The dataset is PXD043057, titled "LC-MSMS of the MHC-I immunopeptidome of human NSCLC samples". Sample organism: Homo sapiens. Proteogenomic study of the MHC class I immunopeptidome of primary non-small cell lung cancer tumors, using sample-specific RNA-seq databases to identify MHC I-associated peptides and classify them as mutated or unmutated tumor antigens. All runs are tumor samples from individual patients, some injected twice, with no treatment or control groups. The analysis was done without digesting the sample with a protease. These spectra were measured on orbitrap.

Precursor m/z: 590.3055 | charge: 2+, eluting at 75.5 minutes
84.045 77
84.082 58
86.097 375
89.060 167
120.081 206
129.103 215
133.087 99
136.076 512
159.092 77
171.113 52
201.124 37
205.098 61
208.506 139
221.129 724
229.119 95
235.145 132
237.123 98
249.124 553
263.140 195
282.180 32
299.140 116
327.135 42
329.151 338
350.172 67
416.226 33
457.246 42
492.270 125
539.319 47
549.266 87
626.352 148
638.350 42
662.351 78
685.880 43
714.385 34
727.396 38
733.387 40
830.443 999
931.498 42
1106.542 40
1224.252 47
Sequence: TFTPAIKESW (prob. 99%)
Modifications: none | Calculated mass: 1178.5972 Da | Precursor error: -0.6 ppm | Share of listed intensity explained: 58% | Cleavages seen: 6 of 9 | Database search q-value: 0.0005 | Observed mass: 1178.596 Da
Peak labels: y7 at 830.443, a2 at 221.129, b2 at 249.124, imm L/I at 86.097, imm F at 120.081, int PAIKES at 626.352, y4 at 549.266, y5 at 662.351, imm E-H2O at 84.045, imm W at 159.092, b3 at 350.172, y1 at 205.098, imm K-NH3 at 84.082, int PAIKE at 539.319, y8 at 931.498, y8-H2O^2+ at 457.246, y6 at 733.387, int PAI at 282.180